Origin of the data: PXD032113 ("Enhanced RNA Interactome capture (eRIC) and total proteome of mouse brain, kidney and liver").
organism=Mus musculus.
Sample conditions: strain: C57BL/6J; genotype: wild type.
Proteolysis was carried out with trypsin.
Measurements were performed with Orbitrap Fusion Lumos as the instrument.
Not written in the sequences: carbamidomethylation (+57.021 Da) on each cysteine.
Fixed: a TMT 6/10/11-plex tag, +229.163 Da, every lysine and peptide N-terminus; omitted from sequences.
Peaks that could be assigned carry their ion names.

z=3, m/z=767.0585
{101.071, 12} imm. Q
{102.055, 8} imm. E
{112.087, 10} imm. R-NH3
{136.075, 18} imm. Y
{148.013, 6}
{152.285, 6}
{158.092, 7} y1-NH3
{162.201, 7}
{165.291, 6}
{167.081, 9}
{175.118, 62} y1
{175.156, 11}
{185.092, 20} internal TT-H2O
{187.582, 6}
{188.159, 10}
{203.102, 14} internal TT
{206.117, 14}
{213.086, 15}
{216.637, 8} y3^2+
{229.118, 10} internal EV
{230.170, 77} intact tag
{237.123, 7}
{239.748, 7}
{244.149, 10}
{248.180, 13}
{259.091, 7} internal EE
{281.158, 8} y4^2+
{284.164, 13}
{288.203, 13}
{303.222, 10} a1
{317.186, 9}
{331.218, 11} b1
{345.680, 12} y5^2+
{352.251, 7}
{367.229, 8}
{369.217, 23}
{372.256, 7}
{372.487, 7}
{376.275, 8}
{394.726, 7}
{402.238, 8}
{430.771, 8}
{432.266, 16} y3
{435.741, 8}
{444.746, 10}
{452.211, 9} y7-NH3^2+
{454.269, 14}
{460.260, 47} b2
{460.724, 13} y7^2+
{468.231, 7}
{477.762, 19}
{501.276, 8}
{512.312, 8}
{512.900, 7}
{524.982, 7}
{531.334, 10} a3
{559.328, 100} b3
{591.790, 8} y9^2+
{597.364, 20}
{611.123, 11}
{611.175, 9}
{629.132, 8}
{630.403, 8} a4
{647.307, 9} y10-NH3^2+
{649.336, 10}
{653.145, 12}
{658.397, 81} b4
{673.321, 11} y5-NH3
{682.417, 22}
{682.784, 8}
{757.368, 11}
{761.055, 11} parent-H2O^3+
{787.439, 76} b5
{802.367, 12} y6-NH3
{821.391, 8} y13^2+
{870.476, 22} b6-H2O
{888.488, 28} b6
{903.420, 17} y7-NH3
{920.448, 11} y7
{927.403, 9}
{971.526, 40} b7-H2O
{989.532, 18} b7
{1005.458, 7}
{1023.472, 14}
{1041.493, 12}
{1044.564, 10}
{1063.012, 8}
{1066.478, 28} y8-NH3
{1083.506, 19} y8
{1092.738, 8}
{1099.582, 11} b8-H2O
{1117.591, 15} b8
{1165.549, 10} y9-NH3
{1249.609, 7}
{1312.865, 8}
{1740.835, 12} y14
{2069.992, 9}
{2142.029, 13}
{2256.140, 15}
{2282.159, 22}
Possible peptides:
  TEVVETTQVYTEEETRR | confident, 99%
Modified residues: only the fixed ones
Bond coverage: 14 of 16
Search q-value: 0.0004
Organism: Mus musculus
Neutral mass: 2298.154 Da
Order not shown by the fragments: T11-E12, T15-R16